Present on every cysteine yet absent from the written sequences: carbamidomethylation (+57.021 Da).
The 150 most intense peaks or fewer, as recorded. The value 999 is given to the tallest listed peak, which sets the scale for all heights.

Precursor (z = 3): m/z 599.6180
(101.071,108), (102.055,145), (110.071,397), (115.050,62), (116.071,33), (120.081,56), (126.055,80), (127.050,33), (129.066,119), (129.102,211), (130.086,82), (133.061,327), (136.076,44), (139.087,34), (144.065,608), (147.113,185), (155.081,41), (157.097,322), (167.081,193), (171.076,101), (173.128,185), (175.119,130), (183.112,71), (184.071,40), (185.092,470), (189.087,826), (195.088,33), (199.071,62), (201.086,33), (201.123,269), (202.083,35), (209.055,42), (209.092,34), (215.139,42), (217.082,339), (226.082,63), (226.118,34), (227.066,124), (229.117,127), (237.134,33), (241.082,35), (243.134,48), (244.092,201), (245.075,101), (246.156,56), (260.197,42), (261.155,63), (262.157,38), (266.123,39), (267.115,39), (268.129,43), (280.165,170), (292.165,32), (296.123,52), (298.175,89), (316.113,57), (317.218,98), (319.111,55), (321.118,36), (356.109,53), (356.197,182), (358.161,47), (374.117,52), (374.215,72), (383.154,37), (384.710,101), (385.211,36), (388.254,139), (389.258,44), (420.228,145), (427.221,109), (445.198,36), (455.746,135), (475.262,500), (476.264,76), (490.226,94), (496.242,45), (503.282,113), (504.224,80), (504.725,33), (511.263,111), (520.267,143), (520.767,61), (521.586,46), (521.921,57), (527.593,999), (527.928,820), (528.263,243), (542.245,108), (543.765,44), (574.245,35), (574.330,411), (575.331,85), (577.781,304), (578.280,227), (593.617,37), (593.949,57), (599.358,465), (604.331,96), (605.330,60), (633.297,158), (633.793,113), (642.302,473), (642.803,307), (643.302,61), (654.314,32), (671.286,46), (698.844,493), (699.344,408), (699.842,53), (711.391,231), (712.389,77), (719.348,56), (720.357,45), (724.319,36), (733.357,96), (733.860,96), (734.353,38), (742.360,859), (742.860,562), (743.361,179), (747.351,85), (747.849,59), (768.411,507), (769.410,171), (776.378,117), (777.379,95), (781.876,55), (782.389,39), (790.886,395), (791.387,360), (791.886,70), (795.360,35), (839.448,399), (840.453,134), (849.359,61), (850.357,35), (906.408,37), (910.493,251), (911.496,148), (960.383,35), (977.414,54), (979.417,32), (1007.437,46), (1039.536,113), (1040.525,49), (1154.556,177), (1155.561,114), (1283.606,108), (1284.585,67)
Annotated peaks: 101.071 is Imm-Q; 102.055 is Imm-E; 110.071 is Imm-H; 129.066 is int(AG); 157.097 is int(PS-CO); 167.081 is int(PS-H2O); 173.128 is int(SL-CO); 175.119 is y1; 183.112 is int(SL-H2O); 185.092 is int(PS); 189.087 is a2; 195.088 is int(GH); 199.071 is b2-H2O; 201.086 is int(EA); 201.123 is int(SL); 215.139 is int(LE-CO); 217.082 is b2; 227.066 is int(ED-H2O); 237.134 is int(HV); 243.134 is int(LE); 245.075 is int(ED); 246.156 is y2; 266.123 is int(AGH); 280.165 is int(PSL-H2O); 296.123 is b3-H2O; 298.175 is int(PSL); 316.113 is int(DEA); 356.109 is int(EDE-H2O); 356.197 is y6 2+; 358.161 is int(LED); 374.117 is int(EDE); 374.215 is y3; 383.154 is b4-H2O; 384.710 is y7 2+; 385.211 is y7 2+ 13C; 420.228 is y8 2+; 427.221 is int(PSLE); 455.746 is y9 2+; 475.262 is y4; 476.264 is y4 13C; 496.242 is b5-H2O; 511.263 is y10-H2O 2+; 520.267 is y10 2+; 520.767 is y10 2+ 13C; 527.593 is y15 3+; 527.928 is y15 3+ 13C; 528.263 is y15 3+ 13C2; 542.245 is int(PSLED); 574.330 is y5; 575.331 is y5 13C; 577.781 is y11 2+; 578.280 is y11 2+ 13C; 593.617 is precursor-H2O 3+; 593.949 is precursor-H2O 3+ 13C; 633.297 is y12-H2O 2+; 633.793 is y12-H2O 2+ 13C; 642.302 is y12 2+; 642.803 is y12 2+ 13C; 643.302 is y12 2+ 13C2; 671.286 is int(PSLEDE); 698.844 is y13 2+; 699.344 is y13 2+ 13C; 699.842 is y13 2+ 13C2; 711.391 is y6; 712.389 is y6 13C; 733.357 is y14-H2O 2+; 733.860 is y14-H2O 2+ 13C; 742.360 is y14 2+; 742.860 is y14 2+ 13C; 743.361 is y14 2+ 13C2; 768.411 is y7; 769.410 is y7 13C; 781.876 is y15-H2O 2+; 790.886 is y15 2+; 791.387 is y15 2+ 13C; 791.886 is y15 2+ 13C2; 839.448 is y8; 840.453 is y8 13C; 910.493 is y9; 911.496 is y9 13C; 1039.536 is y10; 1154.556 is y11; 1155.561 is y11 13C; 1283.606 is y12
Top candidate: DTPSLEDEAAGHVTQAR
Confidence: confident, 99%
Next best: none close
Molecular formula: C73H117N23O30; Monoisotopic mass: 1795.8337 Da; Cleavages seen: 15 of 16; Precursor neutral mass: 1795.832 Da; Peptide ends: one end was not made by the enzyme; Order taken from the database: D1-T2

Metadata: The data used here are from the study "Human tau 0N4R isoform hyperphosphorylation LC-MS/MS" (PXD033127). The sample was prepared from Homo sapiens. Peptides were produced with trypsin as the protease. Run on Q Exactive.